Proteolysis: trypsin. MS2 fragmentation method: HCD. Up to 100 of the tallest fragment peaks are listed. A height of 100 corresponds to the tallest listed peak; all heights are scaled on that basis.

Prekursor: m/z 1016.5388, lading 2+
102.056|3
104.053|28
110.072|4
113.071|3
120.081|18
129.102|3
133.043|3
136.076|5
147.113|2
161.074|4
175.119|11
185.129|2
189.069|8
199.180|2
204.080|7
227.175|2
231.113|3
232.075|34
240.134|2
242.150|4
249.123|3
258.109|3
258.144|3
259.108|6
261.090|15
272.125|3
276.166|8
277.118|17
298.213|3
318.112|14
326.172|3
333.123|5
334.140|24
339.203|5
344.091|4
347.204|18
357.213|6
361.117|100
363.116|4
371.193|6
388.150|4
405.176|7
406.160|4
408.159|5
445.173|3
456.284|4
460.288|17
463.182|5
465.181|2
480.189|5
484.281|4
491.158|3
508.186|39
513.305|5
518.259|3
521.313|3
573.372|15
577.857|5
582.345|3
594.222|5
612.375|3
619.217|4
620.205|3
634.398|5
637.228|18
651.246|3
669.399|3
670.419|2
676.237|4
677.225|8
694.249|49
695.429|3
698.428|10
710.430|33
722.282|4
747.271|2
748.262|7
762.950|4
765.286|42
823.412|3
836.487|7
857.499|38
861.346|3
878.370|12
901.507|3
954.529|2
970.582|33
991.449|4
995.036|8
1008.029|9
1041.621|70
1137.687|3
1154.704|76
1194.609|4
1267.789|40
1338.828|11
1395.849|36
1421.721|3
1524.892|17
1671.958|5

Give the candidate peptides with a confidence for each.
[Carbamyl]-GMEFEGAIIALFHLLATR (firm, 99%)

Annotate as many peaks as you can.
175.119 → y1
276.166 → y2
347.204 → y3
460.288 → y4
573.372 → y5
710.430 → y6
857.499 → y7
970.582 → y8
1041.621 → y9
521.313 → y9²⁺
1154.704 → y10
577.857 → y10²⁺
1267.789 → y11
634.398 → y11²⁺
1338.828 → y12
1395.849 → y13
698.428 → y13²⁺
1524.892 → y14
762.950 → y14²⁺
1671.958 → y15
836.487 → y15²⁺
232.075 → b2
361.117 → b3
508.186 → b4
637.228 → b5
694.249 → b6
765.286 → b7
878.370 → b8
991.449 → b9
1137.687 → y10-NH3
619.217 → b5-H2O
676.237 → b6-H2O
747.271 → b7-H2O
204.080 → a2
333.123 → a3
480.189 → a4
1008.029 → precursor-NH3²⁺
185.129 → internal AI
199.180 → internal II-CO
227.175 → internal II
242.150 → internal GAI
249.123 → internal EF-CO
258.109 → internal EGA
259.108 → internal EF-H2O
261.090 → internal ME
277.118 → internal EF
298.213 → internal AII
334.140 → internal FEG
371.193 → internal EGAI
388.150 → internal EFE-H2O
405.176 → internal FEGA
406.160 → internal EFE
408.159 → internal MEF
463.182 → internal EFEG
102.056 → imm. E
104.053 → imm. M
110.072 → imm. H
120.081 → imm. F

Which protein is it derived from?
Protein transport protein Sec61 subunit alpha isoform 1 (SEC61A1, P61619), residues 206 to 223.

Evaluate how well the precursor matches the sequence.
Against the calculated m/z of 1016.5379, the error is +0.9 ppm.

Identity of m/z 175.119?
The identity of the m/z 175.119 peak is y1: the last residue (R), charge 1+.